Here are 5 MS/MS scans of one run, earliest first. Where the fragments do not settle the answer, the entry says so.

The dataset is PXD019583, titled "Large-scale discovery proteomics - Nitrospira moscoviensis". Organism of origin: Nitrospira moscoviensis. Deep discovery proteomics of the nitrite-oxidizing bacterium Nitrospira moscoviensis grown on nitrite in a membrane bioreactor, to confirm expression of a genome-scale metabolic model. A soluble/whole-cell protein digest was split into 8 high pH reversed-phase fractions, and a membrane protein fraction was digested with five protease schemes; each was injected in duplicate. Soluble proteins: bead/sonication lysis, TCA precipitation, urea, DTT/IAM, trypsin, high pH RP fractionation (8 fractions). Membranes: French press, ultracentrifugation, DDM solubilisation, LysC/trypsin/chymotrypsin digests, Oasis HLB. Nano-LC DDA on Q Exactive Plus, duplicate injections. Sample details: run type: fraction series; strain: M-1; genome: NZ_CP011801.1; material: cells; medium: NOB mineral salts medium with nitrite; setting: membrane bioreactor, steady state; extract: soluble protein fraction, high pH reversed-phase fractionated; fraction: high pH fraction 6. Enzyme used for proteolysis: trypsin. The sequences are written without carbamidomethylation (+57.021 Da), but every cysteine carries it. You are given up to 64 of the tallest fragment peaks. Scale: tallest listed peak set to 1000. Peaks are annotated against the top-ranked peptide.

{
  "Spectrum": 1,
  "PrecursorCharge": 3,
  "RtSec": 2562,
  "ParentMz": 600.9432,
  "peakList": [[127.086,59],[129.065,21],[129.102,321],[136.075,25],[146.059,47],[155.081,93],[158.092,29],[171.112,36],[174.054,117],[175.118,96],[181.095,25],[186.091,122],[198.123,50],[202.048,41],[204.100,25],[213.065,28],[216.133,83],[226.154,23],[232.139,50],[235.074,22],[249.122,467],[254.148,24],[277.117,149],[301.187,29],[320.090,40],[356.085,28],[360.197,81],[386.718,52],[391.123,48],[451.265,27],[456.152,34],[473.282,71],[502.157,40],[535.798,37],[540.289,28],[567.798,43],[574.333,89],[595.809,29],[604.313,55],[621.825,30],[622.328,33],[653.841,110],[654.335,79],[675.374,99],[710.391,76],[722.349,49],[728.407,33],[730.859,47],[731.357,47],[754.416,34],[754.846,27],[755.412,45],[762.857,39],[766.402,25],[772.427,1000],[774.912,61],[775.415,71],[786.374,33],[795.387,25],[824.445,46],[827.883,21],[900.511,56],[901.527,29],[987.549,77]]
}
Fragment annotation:
158.09  y1-NH3
175.12  y1
198.12  SK-H2O internal
216.13  SK internal
226.15  KP internal
232.14  y2
235.07  M(ox)S internal
249.12  a2
277.12  b2
320.09  GDM(ox) internal
360.20  y3
386.72  y7^2
391.12  W(diox)GD internal
473.28  y4
535.80  y10-CH4SO^2
567.80  y10^2
574.33  y5
675.37  y6
730.86  y13-CH4SO^2
731.36  y13-CH4SO^2+i
754.42  y7-H2O
762.86  y13^2
772.43  y7
987.55  y9
Candidate: FEW(diox)GDM(ox)SKPTTLQGR [85%]

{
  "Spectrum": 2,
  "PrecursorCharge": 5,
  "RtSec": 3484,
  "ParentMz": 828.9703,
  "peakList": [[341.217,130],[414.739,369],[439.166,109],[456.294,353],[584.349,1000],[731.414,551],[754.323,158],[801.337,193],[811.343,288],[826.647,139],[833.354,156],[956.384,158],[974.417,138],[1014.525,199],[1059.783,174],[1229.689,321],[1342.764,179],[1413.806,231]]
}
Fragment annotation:
414.74  y8^2
456.29  y4
584.35  y6
731.41  y7
833.35  b13^2
1014.53  y10
Candidate: M(ox)CVSCEHFRPHAHPDAEQPHHCQFLDAPFGAPALR as its M+2 isotope [50%]

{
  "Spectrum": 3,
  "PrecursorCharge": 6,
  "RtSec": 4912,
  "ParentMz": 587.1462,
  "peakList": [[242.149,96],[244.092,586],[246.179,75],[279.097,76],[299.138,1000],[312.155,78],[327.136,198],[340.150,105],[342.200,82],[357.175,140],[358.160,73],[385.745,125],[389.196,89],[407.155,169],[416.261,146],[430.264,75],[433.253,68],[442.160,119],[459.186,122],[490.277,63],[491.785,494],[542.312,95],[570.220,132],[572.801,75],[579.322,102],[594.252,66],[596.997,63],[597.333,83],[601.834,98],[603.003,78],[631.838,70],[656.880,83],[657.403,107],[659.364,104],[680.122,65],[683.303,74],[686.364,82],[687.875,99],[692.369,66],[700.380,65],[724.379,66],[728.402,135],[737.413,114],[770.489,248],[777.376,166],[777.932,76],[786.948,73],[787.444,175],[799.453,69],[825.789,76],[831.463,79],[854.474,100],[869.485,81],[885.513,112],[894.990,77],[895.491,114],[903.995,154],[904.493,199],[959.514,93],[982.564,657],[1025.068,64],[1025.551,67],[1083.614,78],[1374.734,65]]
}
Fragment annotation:
242.15  QI internal
244.09  DQ internal
279.10  YD internal
299.14  a2
327.14  b2
340.15  EID-H2O internal
342.20  IVE internal
357.18  DQI internal
358.16  EID internal
385.75  y7^2
407.16  YDQ internal
430.26  y4
433.25  PHVV internal
442.16  b3
490.28  PHVVG internal
491.79  y9^2
542.31  y10^2
570.22  b4
601.83  y11-H2O^2
603.00  y17^3
657.40  y6
659.36  y12^2
683.30  b5
687.88  y13^2
728.40  y14-H2O^2
737.41  y14^2
770.49  y7
777.93  y15-H2O^2
786.95  y15^2
787.44  y15^2+i
831.46  y23^3
885.51  y8
894.99  y17-H2O^2
895.49  y17-NH3^2
904.00  y17^2
904.49  y17^2+i
959.51  y18-H2O^2
982.56  y9
1025.07  y19^2
1083.61  y10
1374.73  y13
Candidate: YYDQIVEIDLSKLEPHVVGPHTPDLARPVSK as its M+2 isotope [99%]

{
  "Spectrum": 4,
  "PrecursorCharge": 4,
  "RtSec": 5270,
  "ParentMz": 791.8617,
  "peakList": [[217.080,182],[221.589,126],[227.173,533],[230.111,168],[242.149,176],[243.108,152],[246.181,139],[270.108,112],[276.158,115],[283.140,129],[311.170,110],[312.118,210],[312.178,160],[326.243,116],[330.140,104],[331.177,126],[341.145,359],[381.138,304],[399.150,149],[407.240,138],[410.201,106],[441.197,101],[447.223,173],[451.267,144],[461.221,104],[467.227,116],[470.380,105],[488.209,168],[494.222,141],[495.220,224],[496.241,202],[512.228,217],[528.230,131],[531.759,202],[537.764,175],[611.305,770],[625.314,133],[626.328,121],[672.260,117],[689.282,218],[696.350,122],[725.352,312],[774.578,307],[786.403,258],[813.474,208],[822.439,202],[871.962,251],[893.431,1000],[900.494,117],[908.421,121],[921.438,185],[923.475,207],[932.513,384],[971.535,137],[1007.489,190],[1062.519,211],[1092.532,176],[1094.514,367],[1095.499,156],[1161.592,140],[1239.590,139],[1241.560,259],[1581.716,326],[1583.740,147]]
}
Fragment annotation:
283.14  NPA internal
312.12  b3-H2O
312.18  y2
341.15  PDQ internal
399.15  b4-H2O
447.22  y8^2
488.21  PDQF internal
495.22  PSYF internal
496.24  y4-H2O
512.23  b5-H2O
611.31  y5
625.31  b6-H2O
689.28  PDQFSN internal
696.35  b7-H2O
725.35  y6
893.43  y8
1007.49  y9
1094.51  y10
1095.50  y19-NH3^2
1241.56  y11
1581.72  b14
Candidate: EAESILAQNPSYFMPDQFSNPANPAMHR as its M+2 isotope [65%]; EAESILAQN(deam)PSYFMPDQFSNPANPAMHR as its M+1 isotope [20%]
The 1 Da shift has two readings: isotope or deamidation.

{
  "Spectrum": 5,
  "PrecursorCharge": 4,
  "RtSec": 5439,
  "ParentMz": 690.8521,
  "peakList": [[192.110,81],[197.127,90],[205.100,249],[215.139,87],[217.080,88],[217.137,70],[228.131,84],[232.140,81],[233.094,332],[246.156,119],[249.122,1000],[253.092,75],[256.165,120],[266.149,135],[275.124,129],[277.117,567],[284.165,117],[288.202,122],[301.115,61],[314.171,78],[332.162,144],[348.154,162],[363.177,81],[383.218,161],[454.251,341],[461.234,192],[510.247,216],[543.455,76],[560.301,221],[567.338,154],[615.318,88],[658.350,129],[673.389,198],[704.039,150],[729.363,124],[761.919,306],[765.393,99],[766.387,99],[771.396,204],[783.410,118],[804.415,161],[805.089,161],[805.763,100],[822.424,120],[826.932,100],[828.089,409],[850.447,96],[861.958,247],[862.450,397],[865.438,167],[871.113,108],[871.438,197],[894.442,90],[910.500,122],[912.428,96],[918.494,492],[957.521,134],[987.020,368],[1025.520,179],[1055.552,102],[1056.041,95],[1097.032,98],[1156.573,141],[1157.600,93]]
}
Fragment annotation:
192.11  y3^2
217.08  ES internal
246.16  y2
249.12  a2
253.09  DH internal
275.12  HH internal
277.12  b2
314.17  LAE internal
348.15  b3
383.22  y3
454.25  y4
567.34  y5
658.35  y17^3
704.04  y18^3
761.92  y13^2
765.39  y7-H2O
766.39  y7-NH3
771.40  y20^3
783.41  y7
804.42  y21^3
828.09  y22^3
861.96  y15^2
871.11  y23^3
894.44  y8-H2O
918.49  y16^2
987.02  y17^2
1025.52  y9
1055.55  y18^2
1156.57  y20^2
Candidate: FEAVSDHHLAEIRDIIESELAHAR as its M+2 isotope [99%]